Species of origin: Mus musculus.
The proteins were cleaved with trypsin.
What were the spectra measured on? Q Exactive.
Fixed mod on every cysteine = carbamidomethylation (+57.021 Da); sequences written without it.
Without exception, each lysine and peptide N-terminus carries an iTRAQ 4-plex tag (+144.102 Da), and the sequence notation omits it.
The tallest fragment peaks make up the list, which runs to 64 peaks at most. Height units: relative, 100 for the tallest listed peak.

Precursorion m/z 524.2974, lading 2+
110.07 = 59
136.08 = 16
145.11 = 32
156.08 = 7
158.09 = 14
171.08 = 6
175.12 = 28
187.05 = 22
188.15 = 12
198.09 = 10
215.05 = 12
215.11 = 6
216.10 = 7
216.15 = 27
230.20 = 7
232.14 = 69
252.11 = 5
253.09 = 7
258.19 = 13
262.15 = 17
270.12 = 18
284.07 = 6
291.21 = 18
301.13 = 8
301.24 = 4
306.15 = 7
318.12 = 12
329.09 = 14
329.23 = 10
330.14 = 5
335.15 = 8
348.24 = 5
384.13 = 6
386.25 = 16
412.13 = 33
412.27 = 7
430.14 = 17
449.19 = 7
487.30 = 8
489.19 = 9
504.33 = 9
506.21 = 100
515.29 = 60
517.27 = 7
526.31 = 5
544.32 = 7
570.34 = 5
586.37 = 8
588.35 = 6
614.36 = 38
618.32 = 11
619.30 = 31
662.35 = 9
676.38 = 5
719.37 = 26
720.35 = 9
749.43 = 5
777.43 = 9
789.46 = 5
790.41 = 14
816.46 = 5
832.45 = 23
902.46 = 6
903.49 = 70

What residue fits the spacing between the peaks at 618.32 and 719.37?
Taking the difference yields 101.05, in agreement with threonine (T), residue mass 101.05.

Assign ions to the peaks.
  232.14 y_2
  515.29 prec-H2O++
  145.11 cleaved tag
  175.12 y_1
  216.15 b_1
  719.37 y_7
  832.45 y_8
  158.09 y_1-NH3
  188.15 a_1
  618.32 y_6
  329.23 b_2
  517.27 y_5
  412.27 b_3-H2O
  215.11 y_2-NH3
  588.35 b_5
  330.14 y_3-NH3
  816.46 b_7
  570.34 b_5-H2O
  301.24 a_2

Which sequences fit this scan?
{"AITTGLN(deam)GR": 0.99}

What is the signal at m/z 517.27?
It is y_5 at m/z 517.27: the last 5 residues (GLNGR), charge 1+.

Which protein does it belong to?
Sperm microtubule associated protein 1 (Spmap1, Q9DAQ5), residues 121 to 129.

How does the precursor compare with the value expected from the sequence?
A theoretical m/z of 524.2994 puts the error at -3.8 ppm.